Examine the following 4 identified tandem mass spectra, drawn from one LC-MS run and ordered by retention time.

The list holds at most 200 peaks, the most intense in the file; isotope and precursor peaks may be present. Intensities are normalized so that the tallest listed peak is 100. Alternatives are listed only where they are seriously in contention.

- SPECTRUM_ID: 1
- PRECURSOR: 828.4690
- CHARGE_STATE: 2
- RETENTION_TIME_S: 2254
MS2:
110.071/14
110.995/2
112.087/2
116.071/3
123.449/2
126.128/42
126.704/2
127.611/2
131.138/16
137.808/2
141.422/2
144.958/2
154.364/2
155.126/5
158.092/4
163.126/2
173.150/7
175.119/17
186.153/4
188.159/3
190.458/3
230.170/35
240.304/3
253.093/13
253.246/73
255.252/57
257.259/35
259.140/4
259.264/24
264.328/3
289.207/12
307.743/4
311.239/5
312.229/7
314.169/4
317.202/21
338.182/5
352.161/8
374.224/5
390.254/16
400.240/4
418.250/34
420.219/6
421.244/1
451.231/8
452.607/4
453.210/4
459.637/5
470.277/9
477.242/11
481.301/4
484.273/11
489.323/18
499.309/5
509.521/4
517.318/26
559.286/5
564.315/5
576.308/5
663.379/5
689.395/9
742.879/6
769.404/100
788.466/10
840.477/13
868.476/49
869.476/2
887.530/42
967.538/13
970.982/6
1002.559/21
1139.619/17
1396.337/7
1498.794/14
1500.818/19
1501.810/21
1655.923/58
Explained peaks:
* 175.12 = y1
* 420.22 = y4
* 477.24 = y5
* 576.31 = y6
* 689.40 = y7
* 788.47 = y8
* 887.53 = y9
* 1002.56 = y10
* 1139.62 = y11
* 317.20 = b1
* 418.25 = b2
* 517.32 = b3
* 769.40 = b5
* 868.48 = b6
* 967.54 = b7
* 484.27 = b7++
* 158.09 = y1-NH3
* 259.14 = y2-NH3
* 559.29 = y6-NH3
* 400.24 = b2-H2O
* 499.31 = b3-H2O
* 289.21 = a1
* 390.25 = a2
* 489.32 = a3
* 840.48 = a6
* 1655.92 = parent
* 253.09 = int(HD)
* 312.23 = int(VVL)
* 314.17 = int(DVV)
* 338.18 = int(TVH)
* 352.16 = int(VHD)
* 451.23 = int(VHDV)
* 453.21 = int(TVHD)
* 110.07 = Imm-H
* 112.09 = Imm-R-NH3
* 230.17 = whole tag
* 126.13 = tag reporter
* 131.14 = tag reporter
* 869.48 = b6 13C
Best candidate: [+229.1629]-STVHDVVLVGGSTR 99%
Mods: a TMT 6/10/11-plex tag on the N-terminus | Formula: C68[13C]4H123N20[15N]O23

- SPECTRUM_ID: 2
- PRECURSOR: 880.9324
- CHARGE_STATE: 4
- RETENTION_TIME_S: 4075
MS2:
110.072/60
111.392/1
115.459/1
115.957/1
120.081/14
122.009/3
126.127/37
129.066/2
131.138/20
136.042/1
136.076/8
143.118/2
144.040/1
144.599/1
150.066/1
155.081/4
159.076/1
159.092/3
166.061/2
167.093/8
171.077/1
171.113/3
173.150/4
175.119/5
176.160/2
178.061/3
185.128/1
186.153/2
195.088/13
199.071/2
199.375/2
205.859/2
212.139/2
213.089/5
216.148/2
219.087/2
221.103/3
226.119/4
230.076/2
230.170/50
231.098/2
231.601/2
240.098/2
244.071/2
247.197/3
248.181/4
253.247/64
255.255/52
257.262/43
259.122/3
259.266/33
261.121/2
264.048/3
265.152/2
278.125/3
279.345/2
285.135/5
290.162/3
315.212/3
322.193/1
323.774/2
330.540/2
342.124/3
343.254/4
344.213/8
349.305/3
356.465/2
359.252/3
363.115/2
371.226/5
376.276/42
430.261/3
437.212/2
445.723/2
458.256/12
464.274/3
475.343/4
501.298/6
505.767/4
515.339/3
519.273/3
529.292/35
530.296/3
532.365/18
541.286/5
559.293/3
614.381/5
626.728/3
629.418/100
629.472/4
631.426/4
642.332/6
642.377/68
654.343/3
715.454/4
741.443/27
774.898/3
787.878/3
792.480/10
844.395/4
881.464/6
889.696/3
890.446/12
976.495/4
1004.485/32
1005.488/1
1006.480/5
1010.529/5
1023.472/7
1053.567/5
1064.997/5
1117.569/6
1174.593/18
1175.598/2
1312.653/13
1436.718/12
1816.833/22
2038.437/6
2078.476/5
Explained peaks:
* 376.28 = y1
* 475.34 = y2
* 532.37 = y3
* 629.42 = y4
* 315.21 = y4++
* 792.48 = y5
* 344.21 = b1
* 458.26 = b2
* 529.29 = b3
* 642.38 = b4
* 741.44 = b5
* 890.45 = b6
* 1004.49 = b7
* 1117.57 = b8
* 1174.59 = b9
* 844.40 = b13++
* 1816.83 = b14
* 359.25 = y1-NH3
* 515.34 = y3-NH3
* 430.26 = a2
* 501.30 = a3
* 614.38 = a4
* 976.50 = a7
* 143.12 = int(IG-CO)
* 155.08 = int(PG)
* 167.09 = int(GH-CO)
* 171.11 = int(IG)
* 185.13 = int(AI)
* 195.09 = int(GH)
* 230.08 = int(DN)
* 231.10 = int(ET)
* 261.12 = int(YP)
* 264.05 = int(C[+45.9877]N)
* 285.14 = int(HF)
* 342.12 = int(M[+15.9949]HG)
* 363.12 = int(VC[+45.9877]N)
* 437.21 = int(HGLE)
* 110.07 = Imm-H
* 120.08 = Imm-F
* 136.08 = Imm-Y
* 230.17 = whole tag
* 126.13 = tag reporter
* 131.14 = tag reporter
* 530.30 = b3 13C
* 1005.49 = b7 13C
* 1175.60 = b9 13C
Best candidate: [+229.1629]-NNAIVC[+45.9877]NIGHFDNEIDM[+15.9949]HGLETYPGVK[+229.1629] 90%

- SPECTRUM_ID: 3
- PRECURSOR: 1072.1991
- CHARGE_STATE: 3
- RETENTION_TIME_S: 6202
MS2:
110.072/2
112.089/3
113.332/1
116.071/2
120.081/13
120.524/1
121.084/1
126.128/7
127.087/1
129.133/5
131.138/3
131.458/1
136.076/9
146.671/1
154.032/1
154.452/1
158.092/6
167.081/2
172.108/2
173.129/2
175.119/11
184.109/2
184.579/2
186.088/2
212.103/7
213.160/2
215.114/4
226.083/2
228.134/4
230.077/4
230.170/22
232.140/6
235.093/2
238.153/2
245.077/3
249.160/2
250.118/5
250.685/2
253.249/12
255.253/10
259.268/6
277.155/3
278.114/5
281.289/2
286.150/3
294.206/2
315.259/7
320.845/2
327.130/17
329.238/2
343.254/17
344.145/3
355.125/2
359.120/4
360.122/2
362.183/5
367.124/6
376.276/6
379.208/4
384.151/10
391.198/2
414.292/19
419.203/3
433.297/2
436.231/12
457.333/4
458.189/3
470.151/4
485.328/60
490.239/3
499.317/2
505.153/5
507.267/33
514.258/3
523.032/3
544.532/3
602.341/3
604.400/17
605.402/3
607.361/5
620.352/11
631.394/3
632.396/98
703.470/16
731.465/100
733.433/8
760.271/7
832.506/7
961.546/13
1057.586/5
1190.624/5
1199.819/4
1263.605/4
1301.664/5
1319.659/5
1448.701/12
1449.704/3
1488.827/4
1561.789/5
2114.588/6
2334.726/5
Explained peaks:
* 175.12 = y1
* 232.14 = y2
* 379.21 = y3
* 436.23 = y4
* 507.27 = y5
* 620.35 = y6
* 733.43 = y7
* 832.51 = y8
* 961.55 = y9
* 1190.62 = y11
* 1319.66 = y12
* 1448.70 = y13
* 1561.79 = y14
* 343.25 = b1
* 414.29 = b2
* 485.33 = b3
* 632.40 = b4
* 731.47 = b5
* 1057.59 = b8
* 1263.61 = b10
* 158.09 = y1-NH3
* 215.11 = y2-NH3
* 362.18 = y3-NH3
* 419.20 = y4-NH3
* 490.24 = y5-NH3
* 315.26 = a1
* 457.33 = a3
* 604.40 = a4
* 703.47 = a5
* 184.11 = int(PN-CO)
* 212.10 = int(PN)
* 213.16 = int(VL)
* 228.13 = int(LN)
* 230.08 = int(ND)
* 245.08 = int(DE)
* 249.16 = int(YI-CO)
* 250.12 = int(NY-CO)
* 277.16 = int(YI)
* 278.11 = int(NY)
* 327.13 = int(PND)
* 344.15 = int(DEV)
* 359.12 = int(END)
* 384.15 = int(PNDG)
* 391.20 = int(LNY)
* 458.19 = int(NDEV)
* 120.08 = Imm-F
* 136.08 = Imm-Y
* 230.17 = whole tag
* 126.13 = tag reporter
* 129.13 = tag reporter
* 131.14 = tag reporter
* 121.08 = Imm-F 13C
* 360.12 = int(END) 13C
* 605.40 = a4 13C
* 1449.70 = y13 13C
Best candidate: [+229.1629]-IAAFVPNDGC[+45.9877]LNYIEENDEVLIAGFGR 90%

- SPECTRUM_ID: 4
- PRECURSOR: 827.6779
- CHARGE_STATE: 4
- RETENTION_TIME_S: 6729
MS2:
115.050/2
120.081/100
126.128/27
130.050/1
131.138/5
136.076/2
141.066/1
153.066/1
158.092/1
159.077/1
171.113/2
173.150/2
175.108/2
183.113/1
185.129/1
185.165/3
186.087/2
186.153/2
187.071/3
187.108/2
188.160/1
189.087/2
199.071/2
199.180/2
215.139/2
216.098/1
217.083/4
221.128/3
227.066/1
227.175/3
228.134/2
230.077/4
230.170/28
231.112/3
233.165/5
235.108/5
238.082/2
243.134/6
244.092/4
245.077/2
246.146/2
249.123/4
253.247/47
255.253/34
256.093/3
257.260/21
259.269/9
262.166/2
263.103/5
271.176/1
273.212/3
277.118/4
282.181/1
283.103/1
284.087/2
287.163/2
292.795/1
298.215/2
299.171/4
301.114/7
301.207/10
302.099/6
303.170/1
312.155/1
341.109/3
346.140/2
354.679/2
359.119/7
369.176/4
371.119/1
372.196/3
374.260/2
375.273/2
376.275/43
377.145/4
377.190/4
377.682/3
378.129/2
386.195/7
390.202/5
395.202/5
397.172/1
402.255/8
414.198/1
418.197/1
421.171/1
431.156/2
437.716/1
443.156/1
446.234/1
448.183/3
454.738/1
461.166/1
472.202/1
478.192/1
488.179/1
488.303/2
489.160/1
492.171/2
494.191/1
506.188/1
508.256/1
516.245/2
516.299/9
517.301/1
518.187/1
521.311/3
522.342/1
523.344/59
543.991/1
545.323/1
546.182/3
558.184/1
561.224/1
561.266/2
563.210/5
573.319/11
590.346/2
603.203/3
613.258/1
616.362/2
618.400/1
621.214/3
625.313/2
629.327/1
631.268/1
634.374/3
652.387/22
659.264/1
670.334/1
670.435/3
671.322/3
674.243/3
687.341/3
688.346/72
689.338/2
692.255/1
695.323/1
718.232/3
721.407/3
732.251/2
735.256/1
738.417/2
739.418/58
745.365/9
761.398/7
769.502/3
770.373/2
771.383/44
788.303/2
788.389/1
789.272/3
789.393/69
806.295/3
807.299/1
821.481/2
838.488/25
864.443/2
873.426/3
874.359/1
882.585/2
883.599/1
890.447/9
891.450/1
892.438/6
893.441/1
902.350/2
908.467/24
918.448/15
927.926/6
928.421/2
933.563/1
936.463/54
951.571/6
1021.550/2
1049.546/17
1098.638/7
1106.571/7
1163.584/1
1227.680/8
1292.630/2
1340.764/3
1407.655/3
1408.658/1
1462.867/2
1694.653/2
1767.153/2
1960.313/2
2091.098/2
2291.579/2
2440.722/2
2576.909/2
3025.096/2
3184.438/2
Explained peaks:
* 376.28 = y1
* 523.34 = y2
* 652.39 = y3
* 739.42 = y4
* 838.49 = y5
* 951.57 = y6
* 1098.64 = y7
* 1227.68 = y8
* 1340.76 = y9
* 301.21 = b1
* 402.26 = b2
* 516.30 = b3
* 573.32 = b4
* 688.35 = b5
* 789.39 = b6
* 936.46 = b7
* 1049.55 = b8
* 1106.57 = b9
* 1163.58 = b10
* 1292.63 = b11
* 1407.66 = b12
* 634.37 = y3-H2O
* 721.41 = y4-H2O
* 933.56 = y6-H2O
* 670.33 = b5-H2O
* 671.32 = b5-NH3
* 771.38 = b6-H2O
* 918.45 = b7-H2O
* 273.21 = a1
* 374.26 = a2
* 488.30 = a3
* 545.32 = a4
* 761.40 = a6
* 908.47 = a7
* 1021.55 = a8
* 115.05 = int(GG)
* 158.09 = int(NA-CO)
* 159.08 = int(GE-CO)
* 171.11 = int(LG)
* 185.13 = int(AL)
* 186.09 = int(NA)
* 187.07 = int(GE)
* 187.11 = int(VS)
* 189.09 = int(DT-CO)
* 199.07 = int(DT-H2O)
* 199.18 = int(LL-CO)
* 215.14 = int(LE-CO)
* 216.10 = int(TN)
* 217.08 = int(DT)
* 221.13 = int(TF-CO)
* 227.07 = int(ED-H2O)
* 227.18 = int(LL)
* 228.13 = int(LGG)
* 230.08 = int(DN)
* 231.11 = int(TF-H2O)
* 235.11 = int(DF-CO)
* 243.13 = int(LE)
* 244.09 = int(GGE)
* 245.08 = int(ED)
* 249.12 = int(TF)
* 263.10 = int(DF)
* 277.12 = int(EF)
* 284.09 = int(GED-H2O)
* 299.17 = int(NAL)
* 301.11 = int(DNA)
* 302.10 = int(GED)
* 359.12 = int(GGED)
* 377.15 = int(FDN)
* 378.13 = int(DFD)
* 390.20 = int(LEF)
* 414.20 = int(DNAL)
* 421.17 = int(GDTF)
* 448.18 = int(FDNA)
* 492.17 = int(DFDN)
* 120.08 = Imm-F
* 230.17 = whole tag
* 126.13 = tag reporter
* 131.14 = tag reporter
* 517.30 = b3 13C
* 1408.66 = b12 13C
Best candidate: [+229.1629]-ATNGDTFLGGEDFDNALLEFLVSEFK[+229.1629] 99%
Mods: a TMT 6/10/11-plex tag on the N-terminus and a TMT 6/10/11-plex tag on K26 | Formula: C145[13C]8H229N31[15N]2O48

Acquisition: Biological source: Lathyrus oleraceus subsp. oleraceus. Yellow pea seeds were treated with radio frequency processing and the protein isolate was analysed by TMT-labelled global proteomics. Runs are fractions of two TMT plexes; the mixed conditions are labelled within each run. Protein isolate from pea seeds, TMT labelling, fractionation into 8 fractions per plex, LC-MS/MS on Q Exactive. Sample conditions: material: seed protein isolate. Protease: trypsin. The spectra were recorded on Q Exactive.